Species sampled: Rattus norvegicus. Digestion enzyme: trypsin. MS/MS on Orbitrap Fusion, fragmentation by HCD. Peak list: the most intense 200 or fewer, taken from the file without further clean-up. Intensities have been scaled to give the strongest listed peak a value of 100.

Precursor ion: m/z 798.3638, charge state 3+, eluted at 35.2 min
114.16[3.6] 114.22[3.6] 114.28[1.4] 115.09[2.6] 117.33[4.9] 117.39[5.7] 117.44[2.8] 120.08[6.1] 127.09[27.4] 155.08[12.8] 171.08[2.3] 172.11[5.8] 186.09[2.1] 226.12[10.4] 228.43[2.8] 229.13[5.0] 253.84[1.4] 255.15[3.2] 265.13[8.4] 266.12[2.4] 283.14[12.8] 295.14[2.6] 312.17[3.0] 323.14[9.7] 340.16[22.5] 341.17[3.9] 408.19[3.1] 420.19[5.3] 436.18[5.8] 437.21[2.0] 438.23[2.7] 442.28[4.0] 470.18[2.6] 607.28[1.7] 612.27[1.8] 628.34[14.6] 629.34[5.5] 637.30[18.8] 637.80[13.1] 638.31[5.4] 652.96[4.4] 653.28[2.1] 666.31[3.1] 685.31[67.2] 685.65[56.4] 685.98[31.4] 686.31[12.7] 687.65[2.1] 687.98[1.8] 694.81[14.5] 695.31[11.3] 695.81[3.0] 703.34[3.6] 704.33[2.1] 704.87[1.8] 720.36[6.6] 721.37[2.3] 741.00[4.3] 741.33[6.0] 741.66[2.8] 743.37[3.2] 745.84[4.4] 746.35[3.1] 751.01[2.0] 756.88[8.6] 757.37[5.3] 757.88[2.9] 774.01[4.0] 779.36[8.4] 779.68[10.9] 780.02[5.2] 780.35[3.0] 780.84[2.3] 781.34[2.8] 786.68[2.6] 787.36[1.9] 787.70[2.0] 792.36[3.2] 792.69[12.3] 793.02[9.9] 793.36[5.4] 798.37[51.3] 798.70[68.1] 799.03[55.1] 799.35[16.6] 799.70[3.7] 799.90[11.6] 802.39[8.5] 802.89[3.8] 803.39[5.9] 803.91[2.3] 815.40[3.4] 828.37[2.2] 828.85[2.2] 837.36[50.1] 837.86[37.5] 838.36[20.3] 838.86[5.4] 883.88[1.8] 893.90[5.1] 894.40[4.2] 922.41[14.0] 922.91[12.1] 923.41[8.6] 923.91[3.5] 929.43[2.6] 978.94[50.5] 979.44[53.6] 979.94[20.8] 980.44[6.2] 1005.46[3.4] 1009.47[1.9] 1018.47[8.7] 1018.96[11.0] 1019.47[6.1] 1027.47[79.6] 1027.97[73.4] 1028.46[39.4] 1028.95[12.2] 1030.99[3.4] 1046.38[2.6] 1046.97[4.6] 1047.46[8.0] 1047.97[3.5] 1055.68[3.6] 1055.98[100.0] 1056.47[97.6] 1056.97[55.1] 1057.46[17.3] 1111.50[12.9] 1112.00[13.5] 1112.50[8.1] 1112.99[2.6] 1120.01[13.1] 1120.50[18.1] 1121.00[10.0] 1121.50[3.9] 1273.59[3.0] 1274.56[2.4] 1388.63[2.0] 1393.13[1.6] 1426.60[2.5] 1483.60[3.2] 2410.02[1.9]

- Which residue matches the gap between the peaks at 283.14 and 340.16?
  Difference 57.02, in line with glycine (G) (residue mass 57.02).

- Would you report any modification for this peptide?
  Yes, this peptide carries oxidation on P6 and oxidation on P9.

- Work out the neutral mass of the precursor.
  2392.070 Da, from (m/z − 1.00728) × 3.

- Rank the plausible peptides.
  GPQGPP[Oxidation]GLP[Oxidation]GDDGMRGEDGEIGPR [90%]

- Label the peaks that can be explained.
  127.09,a2
155.08,b2
171.08,internal P[Oxidation]G
186.09,internal QG
226.12,internal PQ
255.15,a3
265.13,b3-H2O
266.12,b3-NH3
283.14,b3
312.17,y3-NH3
323.14,b4-NH3
340.16,b4
341.17,b4 iso1
420.19,b5-NH3
437.21,b5
442.28,y4
607.28,b7
628.34,y6
629.34,y6 iso1
637.30,y12++
637.80,y12++ iso1
638.31,y12++ iso2
694.81,y13++
695.31,y13++ iso1
695.81,y13++ iso2
703.34,b8-NH3
720.36,b8
721.37,b8 iso1
743.37,y7
780.84,y15++
781.34,y15++ iso1
792.36,p-H2O+++
792.69,p-NH3+++
793.02,p-NH3+++ iso1
793.36,p-NH3+++ iso2
798.37,p+++
798.70,p+++ iso1
799.03,p+++ iso2
815.40,b9-H2O
828.37,y16-H2O++
828.85,y16-NH3++
837.36,y16++
837.86,y16++ iso1
838.36,y16++ iso2
838.86,y16++ iso3
893.90,y17++
894.40,y17++ iso1
922.41,y18++
922.91,y18++ iso1
923.41,y18++ iso2
923.91,y18++ iso3
929.43,y9
978.94,y19++
979.44,y19++ iso1
979.94,y19++ iso2
980.44,y19++ iso3
1005.46,b11
1018.47,y20-H2O++
1018.96,y20-NH3++
1027.47,y20++
1027.97,y20++ iso1
1028.46,y20++ iso2
1046.97,y21-H2O++
1047.46,y21-NH3++
1047.97,y21-NH3++ iso1
1055.98,y21++
1056.47,y21++ iso1
1056.97,y21++ iso2
1111.50,y22-NH3++
1112.00,y22-NH3++ iso1
1112.50,y22-NH3++ iso2
1112.99,y22-NH3++ iso3
1120.01,y22++
1273.59,y12
1388.63,y13

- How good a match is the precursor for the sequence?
  Taking 798.3644 as the calculated m/z, the error equals -0.7 ppm.

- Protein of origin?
  Collagen alpha-1(XI) chain (Col11a1, P20909), residues 617 to 640.

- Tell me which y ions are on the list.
  y4, y6, y7, y9, y12, y13, y15, y16, y17, y18, y19, y20, y21 and y22.